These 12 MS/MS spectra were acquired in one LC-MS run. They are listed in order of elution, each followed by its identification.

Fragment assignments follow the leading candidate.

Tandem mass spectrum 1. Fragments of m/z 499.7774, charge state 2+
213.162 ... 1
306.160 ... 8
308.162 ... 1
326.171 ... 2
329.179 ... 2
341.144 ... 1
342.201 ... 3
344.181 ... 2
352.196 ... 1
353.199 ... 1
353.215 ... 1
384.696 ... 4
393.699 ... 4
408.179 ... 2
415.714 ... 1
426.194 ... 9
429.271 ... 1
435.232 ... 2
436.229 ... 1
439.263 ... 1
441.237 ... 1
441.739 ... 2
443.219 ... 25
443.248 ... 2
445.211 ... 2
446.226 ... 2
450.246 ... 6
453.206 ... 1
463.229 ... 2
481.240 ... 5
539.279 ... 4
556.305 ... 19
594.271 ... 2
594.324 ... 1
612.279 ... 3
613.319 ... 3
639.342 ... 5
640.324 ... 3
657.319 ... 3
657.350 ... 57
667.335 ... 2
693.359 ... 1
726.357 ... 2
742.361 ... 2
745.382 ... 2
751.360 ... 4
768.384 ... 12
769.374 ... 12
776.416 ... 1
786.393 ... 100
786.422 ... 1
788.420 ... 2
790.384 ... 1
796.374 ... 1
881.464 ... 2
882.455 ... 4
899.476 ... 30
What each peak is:
b2 213.162
y2 306.160
internal-LET-H2O 326.171
y5++ 329.179
b3 342.201
internal-LET 344.181
internal-TIH 352.196
y6-H2O++ 384.696
y6++ 393.699
y3-NH3 426.194
y7-H2O++ 441.237
y3 443.219
b4 443.248
y7++ 450.246
internal-ETIH 481.240
y4-NH3 539.279
y4 556.305
y5-H2O 639.342
y5-NH3 640.324
y5 657.350
y6-H2O 768.384
y6-NH3 769.374
y6 786.393
y7-H2O 881.464
y7-NH3 882.455
y7 899.476
Likeliest peptide: VLETIHMR, probability 99%
Elemental formula: C43H75N13O12S
Bonds covered: 6 of 7
Observed mass: 997.540 Da

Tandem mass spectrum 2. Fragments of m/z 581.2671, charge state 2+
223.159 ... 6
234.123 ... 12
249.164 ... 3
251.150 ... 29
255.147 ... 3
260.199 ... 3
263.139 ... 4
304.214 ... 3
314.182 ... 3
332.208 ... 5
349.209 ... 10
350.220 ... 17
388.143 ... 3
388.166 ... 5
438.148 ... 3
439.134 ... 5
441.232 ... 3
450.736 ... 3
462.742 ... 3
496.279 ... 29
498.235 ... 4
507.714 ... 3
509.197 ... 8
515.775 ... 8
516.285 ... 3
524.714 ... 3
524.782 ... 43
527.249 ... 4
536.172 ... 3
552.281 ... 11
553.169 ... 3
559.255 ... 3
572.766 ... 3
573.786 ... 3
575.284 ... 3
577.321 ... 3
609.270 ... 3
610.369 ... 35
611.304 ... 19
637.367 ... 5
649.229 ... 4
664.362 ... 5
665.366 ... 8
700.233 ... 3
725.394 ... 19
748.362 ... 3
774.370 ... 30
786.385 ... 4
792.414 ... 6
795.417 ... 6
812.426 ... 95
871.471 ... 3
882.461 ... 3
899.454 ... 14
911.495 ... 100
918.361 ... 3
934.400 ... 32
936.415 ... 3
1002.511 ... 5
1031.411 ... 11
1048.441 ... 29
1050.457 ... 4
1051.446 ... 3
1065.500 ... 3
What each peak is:
y3 349.209
b3 388.166
internal-NC(cam)Y 438.148
y4 496.279
internal-NC(cam)YD 553.169
y5 611.304
b5-NH3 649.229
y6 774.370
y7 934.400
y8-NH3 1031.411
y8 1048.441
Likeliest peptide: INC(cam)YDFTTK, probability 99%
Elemental formula: C51H76N12O17S
Bonds covered: 6 of 8
Observed mass: 1160.520 Da
Likely co-fragmented peptide: LHVSDLPGAPR, 2+, precursor 581.32. Ions: b2 251.150, b3 350.220, b5 552.281, y6 610.369, b6 665.366, y7 725.394, y8 812.426, y9 911.495

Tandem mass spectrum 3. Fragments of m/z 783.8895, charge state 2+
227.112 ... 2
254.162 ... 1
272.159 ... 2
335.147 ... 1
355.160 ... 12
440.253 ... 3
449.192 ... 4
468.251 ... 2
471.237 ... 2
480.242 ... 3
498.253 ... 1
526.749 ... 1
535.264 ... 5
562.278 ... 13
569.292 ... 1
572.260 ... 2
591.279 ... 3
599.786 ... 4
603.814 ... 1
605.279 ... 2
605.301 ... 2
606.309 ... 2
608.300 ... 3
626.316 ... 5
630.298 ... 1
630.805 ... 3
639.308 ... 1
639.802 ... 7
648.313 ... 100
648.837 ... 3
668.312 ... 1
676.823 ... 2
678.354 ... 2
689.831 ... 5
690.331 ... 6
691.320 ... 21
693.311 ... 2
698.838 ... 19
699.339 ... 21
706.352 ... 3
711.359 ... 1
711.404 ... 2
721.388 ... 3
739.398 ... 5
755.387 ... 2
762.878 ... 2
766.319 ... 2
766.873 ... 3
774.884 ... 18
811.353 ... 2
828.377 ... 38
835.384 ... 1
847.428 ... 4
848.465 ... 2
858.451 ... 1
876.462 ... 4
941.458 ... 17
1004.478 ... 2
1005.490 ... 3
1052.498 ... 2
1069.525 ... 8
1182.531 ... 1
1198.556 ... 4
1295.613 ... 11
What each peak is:
b3 272.159
y2 335.147
internal-PEQ 355.160
y3 449.192
y7++ 471.237
b5-H2O 480.242
b5 498.253
y8-NH3++ 526.749
y8++ 535.264
y4 562.278
y9-NH3++ 591.279
y9++ 599.786
internal-PEQLH 605.301
b6-H2O 608.300
b6 626.316
y10-H2O++ 639.308
y10-NH3++ 639.802
y10++ 648.313
y11-H2O++ 689.831
y11-NH3++ 690.331
y5 691.320
y11++ 698.838
y11++ 13C 699.339
a7 711.404
b7-H2O 721.388
b7 739.398
y12++ 755.387
parent-H2O++ 774.884
y6-NH3 811.353
y6 828.377
a8 848.465
b8-H2O 858.451
b8 876.462
y7 941.458
b9 1005.490
y8-NH3 1052.498
y8 1069.525
y9 1198.556
y10 1295.613
Likeliest peptide: GLTPEQLHELNC(cam)R, probability 99%
Elemental formula: C65H107N21O22S
Bonds covered: 11 of 12
Observed mass: 1565.764 Da

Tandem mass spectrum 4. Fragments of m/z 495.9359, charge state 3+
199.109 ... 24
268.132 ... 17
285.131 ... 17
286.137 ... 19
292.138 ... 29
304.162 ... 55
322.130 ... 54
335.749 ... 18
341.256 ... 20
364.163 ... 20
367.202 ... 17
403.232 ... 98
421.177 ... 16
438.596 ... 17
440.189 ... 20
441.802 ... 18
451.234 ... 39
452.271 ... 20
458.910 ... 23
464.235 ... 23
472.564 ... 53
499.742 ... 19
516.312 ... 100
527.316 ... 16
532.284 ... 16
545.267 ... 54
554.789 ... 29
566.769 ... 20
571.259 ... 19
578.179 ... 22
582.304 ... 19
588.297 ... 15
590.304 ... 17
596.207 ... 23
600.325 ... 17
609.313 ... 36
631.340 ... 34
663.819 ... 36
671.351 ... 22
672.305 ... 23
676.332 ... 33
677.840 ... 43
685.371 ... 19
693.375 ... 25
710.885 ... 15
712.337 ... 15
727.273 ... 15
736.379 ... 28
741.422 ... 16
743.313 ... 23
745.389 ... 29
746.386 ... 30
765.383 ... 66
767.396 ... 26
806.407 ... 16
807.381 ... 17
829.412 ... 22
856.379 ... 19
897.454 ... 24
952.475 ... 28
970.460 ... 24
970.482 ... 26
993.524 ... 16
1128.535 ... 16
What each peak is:
y2 304.162
b3 341.256
y3 403.232
y4 516.312
y5 631.340
b7 741.422
y6 745.389
b9-H2O 952.475
b9 970.482
y10-NH3 1128.535
Likeliest peptide: VKIDGLDNDLVER, probability 99%
Elemental formula: C63H108N18O23
Bonds covered: 6 of 12
Observed mass: 1484.786 Da

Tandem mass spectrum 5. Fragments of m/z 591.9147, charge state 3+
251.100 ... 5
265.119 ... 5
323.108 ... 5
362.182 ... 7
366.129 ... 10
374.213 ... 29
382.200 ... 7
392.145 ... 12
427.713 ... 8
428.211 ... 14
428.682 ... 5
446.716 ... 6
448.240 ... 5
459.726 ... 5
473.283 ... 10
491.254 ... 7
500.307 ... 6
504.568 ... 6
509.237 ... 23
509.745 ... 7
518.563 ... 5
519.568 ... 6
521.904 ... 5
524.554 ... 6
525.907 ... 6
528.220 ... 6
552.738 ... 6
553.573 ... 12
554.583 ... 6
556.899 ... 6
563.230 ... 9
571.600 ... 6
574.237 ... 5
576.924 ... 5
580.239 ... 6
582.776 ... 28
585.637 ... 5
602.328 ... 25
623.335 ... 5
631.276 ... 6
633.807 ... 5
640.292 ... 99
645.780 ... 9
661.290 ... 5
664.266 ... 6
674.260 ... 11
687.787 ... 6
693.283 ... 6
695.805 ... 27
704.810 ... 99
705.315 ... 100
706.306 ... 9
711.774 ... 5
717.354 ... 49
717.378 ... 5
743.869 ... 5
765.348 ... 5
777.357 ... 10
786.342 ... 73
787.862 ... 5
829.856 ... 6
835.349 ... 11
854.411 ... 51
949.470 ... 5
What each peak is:
b3 366.129
y3 374.213
internal-EDF 392.145
y7++ 427.713
internal-EVAQ 428.211
y4 473.283
y8++ 509.237
y13+++ 553.573
y9++ 582.776
y5 602.328
y10-H2O++ 631.276
y10++ 640.292
y11-H2O++ 695.805
y11++ 704.810
y11++ 13C 705.315
y6 717.354
y12++ 786.342
y13++ 829.856
y7 854.411
Likeliest peptide: DSYEDFYHDEVAQR, probability 99%
Elemental formula: C77H104N20O29
Bonds covered: 11 of 13
Observed mass: 1772.722 Da

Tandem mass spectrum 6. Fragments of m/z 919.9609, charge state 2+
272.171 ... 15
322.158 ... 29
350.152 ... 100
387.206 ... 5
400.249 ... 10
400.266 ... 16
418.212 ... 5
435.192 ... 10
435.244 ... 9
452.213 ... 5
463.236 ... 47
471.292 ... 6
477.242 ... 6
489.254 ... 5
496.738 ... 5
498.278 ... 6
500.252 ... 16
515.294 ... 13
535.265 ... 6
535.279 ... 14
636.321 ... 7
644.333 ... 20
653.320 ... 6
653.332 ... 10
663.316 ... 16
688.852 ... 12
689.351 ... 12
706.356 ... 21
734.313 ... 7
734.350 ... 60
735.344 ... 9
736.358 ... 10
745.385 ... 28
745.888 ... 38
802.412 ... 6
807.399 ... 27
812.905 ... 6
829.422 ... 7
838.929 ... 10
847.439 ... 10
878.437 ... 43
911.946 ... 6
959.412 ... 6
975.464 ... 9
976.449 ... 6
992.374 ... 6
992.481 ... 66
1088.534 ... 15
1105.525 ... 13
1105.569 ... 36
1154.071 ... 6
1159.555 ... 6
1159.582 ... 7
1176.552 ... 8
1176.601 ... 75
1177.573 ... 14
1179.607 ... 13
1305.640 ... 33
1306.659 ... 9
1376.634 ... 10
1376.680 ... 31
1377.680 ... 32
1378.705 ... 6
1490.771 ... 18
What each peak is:
y2 272.171
a2 322.158
b2 350.152
y3 400.266
a3 435.244
b3 463.236
y8++ 496.738
internal-WLAE 500.252
y4 515.294
y5 644.333
y11++ 653.320
b5 663.316
y12++ 688.852
y12++ 13C 689.351
a6 706.356
b6 734.350
y13++ 745.385
y13++ 13C 745.888
y6 807.399
b7-H2O 829.422
b7 847.439
y7 878.437
y8-NH3 975.464
y8 992.481
y9-NH3 1088.534
y9 1105.569
y10-NH3 1159.582
y10 1176.601
b10-H2O 1177.573
y11 1305.640
y12 1376.680
y12 13C 1377.680
Likeliest peptide: YWLAEAINAYEDKPR, probability 99%
Elemental formula: C85H123N21O25
Bonds covered: 12 of 14
Observed mass: 1837.907 Da

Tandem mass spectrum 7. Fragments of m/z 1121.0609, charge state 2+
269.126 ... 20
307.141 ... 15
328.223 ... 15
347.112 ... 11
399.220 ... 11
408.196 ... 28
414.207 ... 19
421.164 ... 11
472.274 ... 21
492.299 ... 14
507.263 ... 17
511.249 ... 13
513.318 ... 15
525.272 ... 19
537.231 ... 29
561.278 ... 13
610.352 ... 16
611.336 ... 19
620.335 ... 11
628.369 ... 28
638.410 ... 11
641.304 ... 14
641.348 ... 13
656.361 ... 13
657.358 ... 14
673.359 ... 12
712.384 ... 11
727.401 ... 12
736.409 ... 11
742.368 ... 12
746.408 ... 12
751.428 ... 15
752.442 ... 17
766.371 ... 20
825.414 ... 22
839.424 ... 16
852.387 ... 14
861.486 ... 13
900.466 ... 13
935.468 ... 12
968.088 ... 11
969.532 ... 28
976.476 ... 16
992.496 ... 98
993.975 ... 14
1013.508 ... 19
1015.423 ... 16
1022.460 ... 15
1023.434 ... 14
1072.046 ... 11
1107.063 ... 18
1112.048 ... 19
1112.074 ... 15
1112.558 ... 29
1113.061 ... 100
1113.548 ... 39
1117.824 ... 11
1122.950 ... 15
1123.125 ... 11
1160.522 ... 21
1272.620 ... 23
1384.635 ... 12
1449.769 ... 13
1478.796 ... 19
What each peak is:
y2 307.141
internal-TLL 328.223
y3 408.196
b6-H2O 525.272
y4 537.231
a7 628.369
b7 656.361
b8-H2O 751.428
y16++ 900.466
y17-NH3++ 935.468
b10 969.532
y18++ 992.496
y9 1022.460
parent-H2O++ 1112.048
parent-NH3++ 1112.558
y11 1272.620
y12-NH3 1384.635
Likeliest peptide: SGLPSTLLAELHGNSNLETC(cam)K, probability 90%
Elemental formula: C94H157N27O34S
Bonds covered: 8 of 20
Observed mass: 2240.107 Da

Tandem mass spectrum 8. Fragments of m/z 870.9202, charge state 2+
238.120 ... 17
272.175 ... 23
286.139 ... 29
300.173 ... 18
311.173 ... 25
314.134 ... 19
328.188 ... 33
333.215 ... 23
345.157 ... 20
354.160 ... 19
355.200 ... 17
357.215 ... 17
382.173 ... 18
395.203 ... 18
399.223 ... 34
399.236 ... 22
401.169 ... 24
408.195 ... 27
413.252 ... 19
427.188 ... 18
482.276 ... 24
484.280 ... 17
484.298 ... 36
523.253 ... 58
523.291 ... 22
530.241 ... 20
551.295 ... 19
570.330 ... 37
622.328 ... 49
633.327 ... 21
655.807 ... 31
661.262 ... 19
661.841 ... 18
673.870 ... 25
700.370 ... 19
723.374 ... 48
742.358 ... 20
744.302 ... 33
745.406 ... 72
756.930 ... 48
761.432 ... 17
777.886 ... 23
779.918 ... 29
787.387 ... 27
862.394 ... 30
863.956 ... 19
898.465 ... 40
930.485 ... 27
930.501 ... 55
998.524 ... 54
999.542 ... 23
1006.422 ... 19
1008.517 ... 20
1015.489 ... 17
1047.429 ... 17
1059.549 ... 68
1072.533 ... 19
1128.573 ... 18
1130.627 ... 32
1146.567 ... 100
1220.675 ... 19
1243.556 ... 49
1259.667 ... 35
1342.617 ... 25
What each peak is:
b3 328.188
b4 399.223
y5 523.253
y6 622.328
parent-NH3++ 862.394
y8 898.465
y11 1243.556
y12 1342.617
Likeliest peptide: IVDAVDDDLYVDFGGK, probability 90%
Elemental formula: C78H117N17O28
Bonds covered: 6 of 15
Observed mass: 1739.826 Da

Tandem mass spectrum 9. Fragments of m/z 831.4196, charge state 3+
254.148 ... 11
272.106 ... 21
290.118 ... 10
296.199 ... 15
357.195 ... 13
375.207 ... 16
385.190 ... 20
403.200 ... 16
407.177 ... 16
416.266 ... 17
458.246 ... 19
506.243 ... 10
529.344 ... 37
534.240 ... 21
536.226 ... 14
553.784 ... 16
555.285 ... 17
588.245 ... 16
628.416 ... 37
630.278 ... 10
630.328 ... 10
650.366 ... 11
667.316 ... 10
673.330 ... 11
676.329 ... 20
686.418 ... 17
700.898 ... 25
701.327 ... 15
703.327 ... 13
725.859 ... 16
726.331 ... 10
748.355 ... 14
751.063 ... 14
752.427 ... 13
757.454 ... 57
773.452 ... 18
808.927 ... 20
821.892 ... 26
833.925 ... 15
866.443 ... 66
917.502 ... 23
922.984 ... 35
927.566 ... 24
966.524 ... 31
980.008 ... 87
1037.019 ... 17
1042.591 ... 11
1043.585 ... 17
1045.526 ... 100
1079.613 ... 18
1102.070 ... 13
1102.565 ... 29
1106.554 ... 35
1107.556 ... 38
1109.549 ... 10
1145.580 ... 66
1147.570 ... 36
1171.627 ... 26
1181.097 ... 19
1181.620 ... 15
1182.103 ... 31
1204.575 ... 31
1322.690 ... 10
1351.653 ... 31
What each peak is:
b3-H2O 272.106
b3 290.118
a4 375.207
b4-H2O 385.190
b4 403.200
y3 416.266
internal-LMNV 458.246
a5 506.243
y4 529.344
b5 534.240
y5 628.416
b6-H2O 630.278
y11++ 650.366
y12++ 700.898
y6 757.454
y16++ 922.984
y8 927.566
y17++ 980.008
y18-NH3++ 1037.019
y9 1042.591
y18++ 1045.526
y19++ 1102.070
y19++ 13C 1102.565
y20++ 1145.580
y10 1171.627
y21++ 1181.097
Likeliest peptide: MASLMNVDTETKEDGIEVILQR, probability 99%
Elemental formula: C104H178N28O38S2
Bonds covered: 15 of 21
Observed mass: 2491.237 Da

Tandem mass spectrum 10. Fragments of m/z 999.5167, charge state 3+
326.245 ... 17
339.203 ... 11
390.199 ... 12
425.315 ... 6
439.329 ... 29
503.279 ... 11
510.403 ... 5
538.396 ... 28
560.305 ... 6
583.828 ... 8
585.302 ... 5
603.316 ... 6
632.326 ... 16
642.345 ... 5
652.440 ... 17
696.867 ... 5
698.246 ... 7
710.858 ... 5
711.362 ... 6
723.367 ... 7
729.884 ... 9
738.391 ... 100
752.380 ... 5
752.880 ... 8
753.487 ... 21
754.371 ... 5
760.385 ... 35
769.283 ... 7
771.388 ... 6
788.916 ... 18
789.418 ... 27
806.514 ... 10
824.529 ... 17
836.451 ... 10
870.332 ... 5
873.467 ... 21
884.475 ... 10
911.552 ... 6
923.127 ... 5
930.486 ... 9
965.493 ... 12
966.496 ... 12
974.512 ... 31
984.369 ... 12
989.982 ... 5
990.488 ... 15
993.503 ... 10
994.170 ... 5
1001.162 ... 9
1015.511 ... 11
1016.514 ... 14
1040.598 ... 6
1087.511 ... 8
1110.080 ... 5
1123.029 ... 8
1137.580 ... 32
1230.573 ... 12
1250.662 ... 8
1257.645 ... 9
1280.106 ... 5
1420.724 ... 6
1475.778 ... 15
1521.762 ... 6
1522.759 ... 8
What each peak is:
b3 326.245
internal-PQL 339.203
y3 390.199
b4 439.329
y4 503.279
a5 510.403
b5 538.396
internal-PQLYT 603.316
y5 632.326
b6 652.440
y12-NH3++ 729.884
y12++ 738.391
b7 753.487
y6 760.385
y13++ 788.916
y13++ 13C 789.418
b8-H2O 806.514
b8 824.529
y7 873.467
b9 911.552
y25+++ 966.496
y8 974.512
parent-H2O+++ 993.503
b10 1040.598
y9 1137.580
y10 1250.662
b12 1257.645
b13 1420.724
y12 1475.778
b14 1521.762
b14 13C 1522.759
Likeliest peptide: VILLVNTASEC(cam)GYTPQLYTLQELQDK, probability 99%
Elemental formula: C133H214N32O44S
Bonds covered: 20 of 25
Observed mass: 2995.528 Da

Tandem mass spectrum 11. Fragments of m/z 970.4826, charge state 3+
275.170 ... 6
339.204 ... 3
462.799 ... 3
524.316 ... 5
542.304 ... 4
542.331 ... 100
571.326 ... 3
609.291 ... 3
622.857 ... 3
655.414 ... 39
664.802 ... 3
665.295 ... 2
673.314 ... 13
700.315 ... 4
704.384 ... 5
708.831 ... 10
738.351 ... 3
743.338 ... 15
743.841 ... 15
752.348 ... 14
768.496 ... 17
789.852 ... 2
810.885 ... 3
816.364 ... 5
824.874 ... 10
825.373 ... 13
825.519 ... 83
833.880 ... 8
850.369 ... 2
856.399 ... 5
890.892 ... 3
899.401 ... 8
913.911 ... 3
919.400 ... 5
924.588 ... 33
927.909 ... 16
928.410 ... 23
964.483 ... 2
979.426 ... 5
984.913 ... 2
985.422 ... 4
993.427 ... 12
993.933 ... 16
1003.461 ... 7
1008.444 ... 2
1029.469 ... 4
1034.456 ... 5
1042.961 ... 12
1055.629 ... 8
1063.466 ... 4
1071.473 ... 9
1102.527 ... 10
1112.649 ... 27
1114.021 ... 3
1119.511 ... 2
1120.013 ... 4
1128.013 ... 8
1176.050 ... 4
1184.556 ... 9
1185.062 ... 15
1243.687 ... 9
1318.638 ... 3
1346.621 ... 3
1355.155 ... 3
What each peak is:
y3 275.170
internal-PGLA 339.204
y10++ 462.799
y6 542.331
y7 655.414
b12-NH3++ 664.802
b12++ 673.314
b13-NH3++ 700.315
b13++ 708.831
b14-H2O++ 743.338
b14-NH3++ 743.841
b14++ 752.348
y8 768.496
y9 825.519
b8 856.399
b16-NH3++ 890.892
b16++ 899.401
b17-NH3++ 919.400
y10 924.588
b17++ 927.909
b17++ 13C 928.410
parent-H2O+++ 964.483
b18-NH3++ 984.913
b18-NH3++ 13C 985.422
b18++ 993.427
b18++ 13C 993.933
b9 1003.461
b19-NH3++ 1034.456
b19++ 1042.961
y11 1055.629
b20++ 1071.473
b10 1102.527
y12 1112.649
b21-NH3++ 1119.511
b21-NH3++ 13C 1120.013
b21++ 1128.013
b22-NH3++ 1176.050
b22++ 1184.556
b22++ 13C 1185.062
Likeliest peptide: GLYHGVDNFVNEASFM(ox)GMVGLLPGLAGK, probability 99%
Elemental formula: C131H201N33O38S2
Bonds covered: 14 of 27
Observed mass: 2908.426 Da

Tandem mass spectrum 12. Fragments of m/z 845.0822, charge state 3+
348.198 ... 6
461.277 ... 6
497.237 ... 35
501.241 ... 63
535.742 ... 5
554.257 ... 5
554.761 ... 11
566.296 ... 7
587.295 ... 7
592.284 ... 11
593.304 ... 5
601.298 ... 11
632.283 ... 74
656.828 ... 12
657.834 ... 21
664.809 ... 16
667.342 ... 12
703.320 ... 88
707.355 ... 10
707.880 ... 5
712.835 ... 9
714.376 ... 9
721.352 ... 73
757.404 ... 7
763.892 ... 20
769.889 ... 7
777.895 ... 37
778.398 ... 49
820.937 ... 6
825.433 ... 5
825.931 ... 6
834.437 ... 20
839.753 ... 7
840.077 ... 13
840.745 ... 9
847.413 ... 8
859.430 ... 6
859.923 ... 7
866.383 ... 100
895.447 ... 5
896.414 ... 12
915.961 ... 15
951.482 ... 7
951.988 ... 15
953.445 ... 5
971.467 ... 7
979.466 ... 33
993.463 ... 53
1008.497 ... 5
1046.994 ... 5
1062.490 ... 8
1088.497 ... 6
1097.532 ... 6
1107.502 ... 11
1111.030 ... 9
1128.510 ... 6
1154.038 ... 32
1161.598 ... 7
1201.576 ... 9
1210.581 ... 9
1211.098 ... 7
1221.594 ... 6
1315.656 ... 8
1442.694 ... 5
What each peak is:
internal-LLYA 461.277
y4 501.241
y5 632.283
b11++ 656.828
y6 703.320
b12-NH3++ 712.835
b12++ 721.352
b13++ 777.895
b13++ 13C 778.398
b14-H2O++ 825.433
b14-H2O++ 13C 825.931
b14++ 834.437
y7 866.383
b15++ 915.961
b16++ 951.482
b8-H2O 953.445
b8 971.467
y8 979.466
b17-NH3++ 1008.497
y19++ 1154.038
y20-H2O++ 1201.576
y20++ 1210.581
y10 1221.594
Likeliest peptide: LLSQDYNHLLDELLYAMPNDR, probability 99%
Elemental formula: C112H173N29O36S
Bonds covered: 10 of 20
Observed mass: 2532.225 Da
Likely co-fragmented peptide: DDELTHLYTLILNPDNTYEVR, 3+, precursor 845.42. Ions: y4 566.296, y5 667.342, y7 896.414, y8 993.463, b9 1088.497, y9 1107.502

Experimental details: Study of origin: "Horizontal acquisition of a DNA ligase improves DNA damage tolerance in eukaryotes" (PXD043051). Species: Adineta vaga. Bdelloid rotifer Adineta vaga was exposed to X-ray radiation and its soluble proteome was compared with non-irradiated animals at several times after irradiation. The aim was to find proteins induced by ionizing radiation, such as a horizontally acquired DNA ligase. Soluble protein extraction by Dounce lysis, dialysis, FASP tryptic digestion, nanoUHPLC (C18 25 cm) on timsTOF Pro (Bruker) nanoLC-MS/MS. The sample: material: whole animal soluble protein extract. Proteins were cut into peptides with trypsin. Measurements were performed with timsTOF Pro as the instrument.